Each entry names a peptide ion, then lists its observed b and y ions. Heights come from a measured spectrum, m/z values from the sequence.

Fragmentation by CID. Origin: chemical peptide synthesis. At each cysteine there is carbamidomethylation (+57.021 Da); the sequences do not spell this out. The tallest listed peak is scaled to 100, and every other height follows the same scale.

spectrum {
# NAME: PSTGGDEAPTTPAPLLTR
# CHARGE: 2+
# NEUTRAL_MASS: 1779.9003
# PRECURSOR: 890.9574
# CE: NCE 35
M/Z|Relative intensity|assignment
276.167|1|y2+
286.140|1|b3+
343.161|1|b4+
389.251|2|y3+
400.183|1|b5+
485.290|1|y9++
502.335|1|y4+
515.210|13|b6+
533.816|1|y10++
569.335|1|y11++
599.388|15|y5+
633.856|1|y12++
644.252|4|b7+
670.425|2|y6+
715.289|19|b8+
748.391|1|y15++
767.477|37|y7+
798.915|2|y16++
812.342|3|b9+
842.431|2|y17++
868.525|11|y8+
913.390|1|b10+
969.573|4|y9+
1014.437|9|b11+
1066.625|100|y10+
1111.490|1|b12+
1137.663|19|y11+
1182.527|5|b13+
1266.705|10|y12+
1279.580|1|b14+
1381.732|4|y13+
1392.664|2|b15+
1438.754|1|y14+
1495.775|2|y15+
1505.748|3|b16+
1596.823|1|y16+
1606.796|2|b17+
}

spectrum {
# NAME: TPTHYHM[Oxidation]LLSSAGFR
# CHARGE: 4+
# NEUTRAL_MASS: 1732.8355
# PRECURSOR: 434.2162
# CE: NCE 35
M/Z|Relative intensity|assignment
161.597|1|y2++
175.119|1|y1+
190.108|2|y3++
199.108|1|b2+
219.111|1|b4++
225.627|3|y4++
246.450|1|b6+++
269.143|1|y5++
295.462|1|b7+++
300.155|1|b3+
312.659|1|y6++
322.187|3|y2+
333.157|1|b8+++
370.852|4|b9+++
379.209|17|y3+
425.743|100|y8++
428.873|3|b11+++
437.214|1|b4+
442.690|1|b7++
450.246|3|y4+
452.552|3|b12+++
471.559|2|b13+++
499.232|2|b8++
499.260|2|y9++
512.586|1|y13+++
520.582|1|b14+++
537.278|3|y5+
544.937|1|y14+++
555.774|3|b9++
599.290|2|b10++
600.278|2|b5+
642.806|7|b11++
649.322|1|y11++
678.324|2|b12++
706.835|1|b13++
737.337|1|b6+
737.394|1|y7+
884.372|1|b7+
}

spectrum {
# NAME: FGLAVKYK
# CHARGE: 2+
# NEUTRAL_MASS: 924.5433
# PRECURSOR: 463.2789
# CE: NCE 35
M/Z|Relative intensity|assignment
147.113|3|y1+
205.097|30|b2+
304.692|2|y5++
310.176|16|y2+
318.181|27|b3+
361.234|53|y6++
389.745|36|y7++
390.226|10|b7++
438.271|22|y3+
488.287|10|b5+
537.340|59|y4+
608.377|100|y5+
616.382|3|b6+
721.461|33|y6+
778.482|30|y7+
779.445|25|b7+
}

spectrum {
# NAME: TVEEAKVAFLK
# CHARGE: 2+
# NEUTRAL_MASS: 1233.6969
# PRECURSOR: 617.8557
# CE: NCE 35
M/Z|Relative intensity|assignment
201.123|11|b2+
260.197|7|y2+
289.189|1|y5++
330.166|8|b3+
353.237|1|y6++
379.208|1|b7++
388.755|2|y7++
407.265|13|y3+
453.276|3|y8++
459.209|6|b4+
478.302|16|y4+
488.261|1|b9++
517.798|100|y9++
530.246|8|b5+
544.803|1|b10++
567.332|19|y10++
577.371|22|y5+
658.341|4|b6+
705.466|23|y6+
757.409|11|b7+
776.503|34|y7+
828.446|13|b8+
905.545|33|y8+
975.515|16|b9+
1034.588|81|y9+
1088.599|19|b10+
1133.656|1|y10+
}

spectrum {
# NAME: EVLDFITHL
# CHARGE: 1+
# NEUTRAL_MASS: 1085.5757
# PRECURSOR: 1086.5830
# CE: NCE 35
M/Z|Relative intensity|assignment
342.202|1|b3+
370.208|22|y3+
457.229|2|b4+
483.293|10|y4+
604.298|11|b5+
630.361|33|y5+
717.382|11|b6+
745.388|13|y6+
818.429|15|b7+
858.472|12|y7+
955.488|100|b8+
957.540|6|y8+
}

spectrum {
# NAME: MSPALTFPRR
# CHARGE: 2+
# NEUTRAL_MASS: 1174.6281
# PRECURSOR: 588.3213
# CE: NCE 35
M/Z|Relative intensity|assignment
175.119|4|y1+
219.080|2|b2+
316.133|1|b3+
331.220|1|y2+
338.698|2|y5++
387.170|5|b4+
395.240|5|y6++
428.273|10|y3+
430.759|2|y7++
479.285|100|y8++
500.254|4|b5+
501.265|2|b9++
522.801|17|y9++
575.341|9|y4+
601.301|1|b6+
676.389|15|y5+
748.370|2|b7+
789.473|6|y6+
845.423|1|b8+
860.510|3|y7+
957.563|5|y8+
1001.524|16|b9+
1044.595|1|y9+
}

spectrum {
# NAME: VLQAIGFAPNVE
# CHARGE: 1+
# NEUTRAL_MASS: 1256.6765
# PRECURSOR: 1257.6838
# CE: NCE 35
M/Z|Relative intensity|assignment
361.172|1|y3+
412.255|1|b4+
458.225|10|y4+
525.340|2|b5+
529.262|13|y5+
582.361|1|b6+
676.330|3|y6+
729.429|17|b7+
733.352|14|y7+
800.466|100|b8+
846.436|9|y8+
897.519|1|b9+
917.473|5|y9+
1011.562|5|b10+
1045.531|5|y10+
1110.631|68|b11+
1158.615|1|y11+
}

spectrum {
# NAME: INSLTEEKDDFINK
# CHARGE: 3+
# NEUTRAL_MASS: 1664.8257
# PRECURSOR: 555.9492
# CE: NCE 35
M/Z|Relative intensity|assignment
228.134|8|b2+
261.156|1|y2+
261.158|1|y4++
315.166|2|b3+
318.671|1|y5++
374.240|1|y3+
376.185|1|y6++
428.250|1|b4+
440.232|2|y7++
458.243|1|b8++
504.753|8|y8++
515.756|1|b9++
521.308|4|y4+
529.298|2|b5+
569.275|4|y9++
573.270|1|b10++
619.799|24|y10++
636.335|1|y5+
646.804|1|b11++
658.341|1|b6+
676.341|9|y11++
703.346|1|b12++
719.857|100|y12++
751.362|2|y6+
760.367|2|b13++
776.878|44|y13++
787.383|1|b7+
879.457|1|y7+
915.478|1|b8+
1008.500|1|y8+
1030.505|1|b9+
1137.542|1|y9+
1292.600|1|b11+
}